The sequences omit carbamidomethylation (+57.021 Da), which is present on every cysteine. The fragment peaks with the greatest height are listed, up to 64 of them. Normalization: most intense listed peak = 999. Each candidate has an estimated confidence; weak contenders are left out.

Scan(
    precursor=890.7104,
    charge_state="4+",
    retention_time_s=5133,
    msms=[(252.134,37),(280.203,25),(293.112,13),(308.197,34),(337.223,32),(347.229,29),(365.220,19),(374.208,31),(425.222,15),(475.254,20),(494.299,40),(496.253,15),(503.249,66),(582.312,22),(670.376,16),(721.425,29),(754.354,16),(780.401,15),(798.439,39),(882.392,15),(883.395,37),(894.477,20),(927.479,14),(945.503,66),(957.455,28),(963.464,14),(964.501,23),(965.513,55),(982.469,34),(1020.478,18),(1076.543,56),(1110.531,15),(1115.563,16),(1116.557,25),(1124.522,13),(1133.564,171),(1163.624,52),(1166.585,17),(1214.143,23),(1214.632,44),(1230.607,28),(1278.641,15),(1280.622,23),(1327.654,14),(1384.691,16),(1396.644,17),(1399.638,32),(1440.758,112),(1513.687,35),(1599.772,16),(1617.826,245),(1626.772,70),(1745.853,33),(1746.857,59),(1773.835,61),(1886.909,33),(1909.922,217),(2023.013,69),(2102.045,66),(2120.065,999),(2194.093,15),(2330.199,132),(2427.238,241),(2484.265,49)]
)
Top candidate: LGKIEEQFMGPPIPLYEPLEDGRNDNIFISK
Certainty: near certain
Mods: none | Molecular formula: C162H251N39O49S | Theoretical neutral mass: 3558.8069 Da | Explained intensity: 79% | Backbone bonds with an ion: 17 of 30 | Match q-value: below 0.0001 | Source protein: Rab GDP dissociation inhibitor (SMACR_01701, A0A8S9A132) | Residues: 394-424 | Taxon: Sordaria macrospora | Measured neutral mass: 3558.812 Da
Interpreted peaks:
252.134 → int. GPP
293.112 → int. YE
308.197 → int. PPI
347.229 → y3
365.220 → int. GPPI
374.208 → int. PLY
494.299 → y4
503.249 → int. PLYE
582.312 → y10^2+
670.376 → b6
721.425 → y6
798.439 → b7
927.479 → b8-H2O
945.503 → b8
1076.543 → b9
1115.563 → b10-H2O
1116.557 → b10-NH3
1133.564 → b10
1163.624 → y10
1214.143 → y21^2+
1230.607 → b11
1278.641 → y11
1327.654 → b12
1440.758 → b13
1617.826 → y14
1746.857 → y15
1909.922 → y16
2023.013 → y17
2102.045 → y18-H2O
2120.065 → y18
2330.199 → y20
2427.238 → y21
2484.265 → y22

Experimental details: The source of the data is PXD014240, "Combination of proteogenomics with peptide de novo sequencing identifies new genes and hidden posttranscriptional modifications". Sample species: Sordaria macrospora. Conditions of this sample: strain: R19027 (wild type); genotype: wild type; genome: PRJNA391581; material: mycelium; time: 7 days; medium: BMM liquid medium; method: trypsin digestion, pH 8. Enzymatic digestion was performed using trypsin.